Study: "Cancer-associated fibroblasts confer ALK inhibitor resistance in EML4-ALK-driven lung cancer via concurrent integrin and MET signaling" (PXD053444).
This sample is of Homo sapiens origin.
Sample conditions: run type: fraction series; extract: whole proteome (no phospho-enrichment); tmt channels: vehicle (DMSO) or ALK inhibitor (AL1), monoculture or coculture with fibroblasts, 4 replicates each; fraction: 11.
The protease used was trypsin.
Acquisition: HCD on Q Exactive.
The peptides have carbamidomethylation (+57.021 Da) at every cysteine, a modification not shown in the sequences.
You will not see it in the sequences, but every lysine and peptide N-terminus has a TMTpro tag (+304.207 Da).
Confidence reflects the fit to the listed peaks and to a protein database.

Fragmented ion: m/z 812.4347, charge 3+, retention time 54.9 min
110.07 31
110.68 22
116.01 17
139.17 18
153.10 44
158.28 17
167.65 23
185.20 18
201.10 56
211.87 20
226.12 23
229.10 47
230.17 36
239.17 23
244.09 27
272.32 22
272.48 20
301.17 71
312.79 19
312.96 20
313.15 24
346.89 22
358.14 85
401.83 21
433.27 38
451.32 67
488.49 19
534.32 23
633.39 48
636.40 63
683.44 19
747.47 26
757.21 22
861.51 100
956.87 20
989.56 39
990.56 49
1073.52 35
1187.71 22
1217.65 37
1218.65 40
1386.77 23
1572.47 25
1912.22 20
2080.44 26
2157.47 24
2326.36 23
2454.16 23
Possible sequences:
1. QTVIQDPMPMEPQGQK | very strong
Mods: only the fixed ones
Chemical formula: C93[13C]14H177N23[15N]4O32S2
Calculated mass: 2434.2845 Da
Mass error: -0.9 ppm
From protein: Golgi-specific brefeldin A-resistance guanine nucleotide exchange factor 1 (GBF1, Q92538)
Residues: 1720-1735
Measured neutral mass: 2434.282 Da
Interpreted peaks: 358.14 -> PME internal | 433.27 -> b1 | 451.32 -> y1 | 534.32 -> b2 | 633.39 -> b3 | 636.40 -> y3 | 861.51 -> y5 | 989.56 -> b6 | 990.56 -> y6 | 1217.65 -> b8 | 1218.65 -> y8